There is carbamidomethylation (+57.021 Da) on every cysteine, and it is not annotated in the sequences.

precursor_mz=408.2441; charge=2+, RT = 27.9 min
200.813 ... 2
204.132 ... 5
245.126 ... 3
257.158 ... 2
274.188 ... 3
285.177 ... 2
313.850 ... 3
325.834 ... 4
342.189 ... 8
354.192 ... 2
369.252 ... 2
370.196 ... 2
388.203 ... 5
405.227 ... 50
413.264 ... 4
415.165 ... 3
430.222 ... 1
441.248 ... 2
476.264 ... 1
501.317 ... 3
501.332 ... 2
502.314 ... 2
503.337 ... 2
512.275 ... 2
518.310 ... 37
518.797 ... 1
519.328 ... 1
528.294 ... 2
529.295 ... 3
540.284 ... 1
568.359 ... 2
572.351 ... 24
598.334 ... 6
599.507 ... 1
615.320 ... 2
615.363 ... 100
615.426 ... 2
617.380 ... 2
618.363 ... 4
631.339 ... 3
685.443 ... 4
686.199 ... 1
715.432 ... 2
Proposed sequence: TVPIMVR
Match probability: 98%
PTMs: none; Formula: C36H66N10O9S; Error: +0.2 ppm; Intensity explained: 65%; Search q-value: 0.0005; Organism: Caulobacter vibrioides
Peak assignments:
- y2, 274.188
- y3, 405.227
- y4, 518.310
- y5, 615.363
- y2-NH3, 257.158
- y3-NH3, 388.203
- y5-NH3, 598.334

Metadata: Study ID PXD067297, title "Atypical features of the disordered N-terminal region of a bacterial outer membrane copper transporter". Sample species: Caulobacter vibrioides NA1000. Experimental condition: strain: NA1000; medium: PYE. Proteolytic enzyme: trypsin. MS used: timsTOF Pro.